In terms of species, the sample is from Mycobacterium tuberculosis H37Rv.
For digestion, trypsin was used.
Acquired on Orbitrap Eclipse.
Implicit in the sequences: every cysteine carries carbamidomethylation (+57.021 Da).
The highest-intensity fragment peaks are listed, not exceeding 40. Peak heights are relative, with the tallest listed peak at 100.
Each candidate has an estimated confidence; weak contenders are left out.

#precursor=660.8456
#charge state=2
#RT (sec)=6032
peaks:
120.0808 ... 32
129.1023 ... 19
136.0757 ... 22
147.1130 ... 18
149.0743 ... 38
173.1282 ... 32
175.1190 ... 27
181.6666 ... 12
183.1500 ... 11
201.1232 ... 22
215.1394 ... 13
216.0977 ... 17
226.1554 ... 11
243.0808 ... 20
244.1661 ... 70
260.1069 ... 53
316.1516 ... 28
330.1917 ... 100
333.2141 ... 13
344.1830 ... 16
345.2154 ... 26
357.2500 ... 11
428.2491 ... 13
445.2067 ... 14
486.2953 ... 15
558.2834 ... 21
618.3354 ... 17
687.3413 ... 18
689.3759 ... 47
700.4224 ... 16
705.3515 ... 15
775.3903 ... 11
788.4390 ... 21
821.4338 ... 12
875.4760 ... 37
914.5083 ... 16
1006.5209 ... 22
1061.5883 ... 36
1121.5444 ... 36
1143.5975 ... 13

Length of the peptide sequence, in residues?
Peptide length = 11 residues.

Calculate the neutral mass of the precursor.
Taking the proton mass 1.00728 off the m/z and then multiplying by 2 gives 1319.677 Da.

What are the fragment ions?
y2 (244.1661); b2 (260.1069); y9 (1061.5883); immonium F (120.0808); internal DVT (316.1516); b2-NH3 (243.0808); y1-H2O (129.1023); y1 (147.1130); internal TIE (344.1830); y6 (700.4224); y4 (486.2953); y3 (357.2500); y2-H2O (226.1554)

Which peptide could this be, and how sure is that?
MQFDVTIEIPK [0.99]

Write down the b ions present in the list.
b2.